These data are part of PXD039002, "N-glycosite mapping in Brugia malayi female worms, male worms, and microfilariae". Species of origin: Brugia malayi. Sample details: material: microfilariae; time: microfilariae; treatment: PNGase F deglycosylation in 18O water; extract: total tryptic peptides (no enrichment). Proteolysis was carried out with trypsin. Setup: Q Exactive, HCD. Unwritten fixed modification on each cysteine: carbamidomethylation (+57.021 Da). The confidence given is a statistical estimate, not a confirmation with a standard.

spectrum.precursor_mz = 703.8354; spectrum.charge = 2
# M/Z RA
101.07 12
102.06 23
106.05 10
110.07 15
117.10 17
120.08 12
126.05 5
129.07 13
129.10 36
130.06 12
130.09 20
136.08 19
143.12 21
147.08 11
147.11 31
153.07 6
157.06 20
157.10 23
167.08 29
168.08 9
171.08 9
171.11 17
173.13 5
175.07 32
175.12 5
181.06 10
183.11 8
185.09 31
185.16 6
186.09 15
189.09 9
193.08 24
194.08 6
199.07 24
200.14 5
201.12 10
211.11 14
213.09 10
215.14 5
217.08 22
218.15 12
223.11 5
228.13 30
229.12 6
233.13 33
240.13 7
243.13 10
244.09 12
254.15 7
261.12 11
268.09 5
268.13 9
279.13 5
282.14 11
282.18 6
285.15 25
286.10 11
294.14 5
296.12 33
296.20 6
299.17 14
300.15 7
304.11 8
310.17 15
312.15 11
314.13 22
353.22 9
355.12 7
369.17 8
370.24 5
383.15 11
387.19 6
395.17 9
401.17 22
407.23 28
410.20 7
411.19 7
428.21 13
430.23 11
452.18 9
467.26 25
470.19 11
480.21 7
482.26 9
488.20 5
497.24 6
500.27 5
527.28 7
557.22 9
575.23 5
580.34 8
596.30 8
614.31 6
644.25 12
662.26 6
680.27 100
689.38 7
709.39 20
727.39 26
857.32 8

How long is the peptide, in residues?
The peptide is 14 residues long.

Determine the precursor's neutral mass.
Applying (m/z − 1.00728) × 2 yields 1405.656 Da.

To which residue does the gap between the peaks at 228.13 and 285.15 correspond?
The two peaks differ by 57.02; this matches glycine (G), residue mass 57.02.

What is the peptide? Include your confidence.
VQGLESIPSESSSS (confidence 99%)

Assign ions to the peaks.
Q immonium: 101.07
E immonium: 102.06
y1: 106.05
y2-H2O: 175.07
y2: 193.08
a2: 200.14
b2-NH3: 211.11
b2: 228.13
b3-NH3: 268.13
int(GLE-H2O): 282.14
b3: 285.15
int(SES-H2O): 286.10
int(PSE-H2O): 296.12
int(QGL): 299.17
int(GLE): 300.15
int(SES): 304.11
int(PSE): 314.13
int(GLES): 387.19
int(PSES): 401.17
int(QGLE): 428.21
int(PSESS): 488.20
b5: 527.28
int(PSESSS): 575.23
b6-H2O: 596.30
b6: 614.31
y7-H2O: 662.26
y7: 680.27
b7-H2O: 709.39
b7: 727.39

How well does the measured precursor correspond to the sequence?
That is an error of -0.7 ppm, since the calculated m/z is 703.8359.